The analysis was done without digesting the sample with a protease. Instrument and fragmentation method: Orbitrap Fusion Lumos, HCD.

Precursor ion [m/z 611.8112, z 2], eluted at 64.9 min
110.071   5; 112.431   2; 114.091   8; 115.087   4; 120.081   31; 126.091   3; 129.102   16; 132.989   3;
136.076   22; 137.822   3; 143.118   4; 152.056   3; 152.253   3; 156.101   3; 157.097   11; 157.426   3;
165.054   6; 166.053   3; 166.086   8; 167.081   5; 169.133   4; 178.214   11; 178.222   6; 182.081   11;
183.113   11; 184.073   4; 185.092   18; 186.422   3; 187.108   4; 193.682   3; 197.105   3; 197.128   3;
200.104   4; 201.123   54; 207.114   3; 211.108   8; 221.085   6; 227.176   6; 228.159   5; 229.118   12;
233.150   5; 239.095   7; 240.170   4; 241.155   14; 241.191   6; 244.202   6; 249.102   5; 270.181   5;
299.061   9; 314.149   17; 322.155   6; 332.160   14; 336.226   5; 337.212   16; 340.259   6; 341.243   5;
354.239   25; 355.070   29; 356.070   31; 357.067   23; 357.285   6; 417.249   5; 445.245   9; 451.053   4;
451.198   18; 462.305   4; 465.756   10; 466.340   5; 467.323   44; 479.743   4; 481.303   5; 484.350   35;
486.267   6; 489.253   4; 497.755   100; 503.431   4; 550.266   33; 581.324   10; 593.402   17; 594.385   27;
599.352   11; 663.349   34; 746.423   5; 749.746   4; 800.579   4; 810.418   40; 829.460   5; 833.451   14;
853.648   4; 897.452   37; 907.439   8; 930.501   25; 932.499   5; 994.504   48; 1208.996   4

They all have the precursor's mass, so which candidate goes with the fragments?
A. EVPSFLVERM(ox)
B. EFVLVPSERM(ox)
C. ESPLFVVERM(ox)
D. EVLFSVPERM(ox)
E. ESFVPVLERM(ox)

Answer: A

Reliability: confident, 99%
Fragment ions:
mz,ion
497.76,y(8)++
201.12,a(2)
994.50,y(8)
810.42,y(6)
897.45,y(7)
663.35,y(5)
550.27,y(4)
120.08,imm. F
930.50,y(8)-CH4SO
451.20,y(3)
314.15,int(PSF-H2O)
833.45,y(7)-CH4SO
332.16,int(PSF)
229.12,b(2)
599.35,y(5)-CH4SO
465.76,y(8)-CH4SO++
445.25,int(PSFL)
211.11,b(2)-H2O
322.16,y(2)
486.27,y(4)-CH4SO
746.42,y(6)-CH4SO
166.05,y(1)